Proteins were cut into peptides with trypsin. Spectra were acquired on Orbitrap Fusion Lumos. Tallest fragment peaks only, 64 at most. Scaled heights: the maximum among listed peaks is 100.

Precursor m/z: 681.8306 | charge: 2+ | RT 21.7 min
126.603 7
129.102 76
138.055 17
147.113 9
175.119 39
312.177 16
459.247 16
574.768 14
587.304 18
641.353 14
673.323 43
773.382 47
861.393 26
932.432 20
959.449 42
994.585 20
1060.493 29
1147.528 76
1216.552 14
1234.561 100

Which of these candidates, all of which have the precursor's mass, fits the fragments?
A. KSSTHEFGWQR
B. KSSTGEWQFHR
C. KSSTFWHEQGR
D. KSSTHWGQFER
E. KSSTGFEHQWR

The answer is KSSTGEWQFHR, option B.

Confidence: very strong, 99%
Labelled peaks:
y10 1234.561
y9 1147.528
y5 773.382
p-NH3++ 673.323
y7 959.449
y1 175.119
y8 1060.493
y4 587.304
y2 312.177
y3 459.247
y10-H2O 1216.552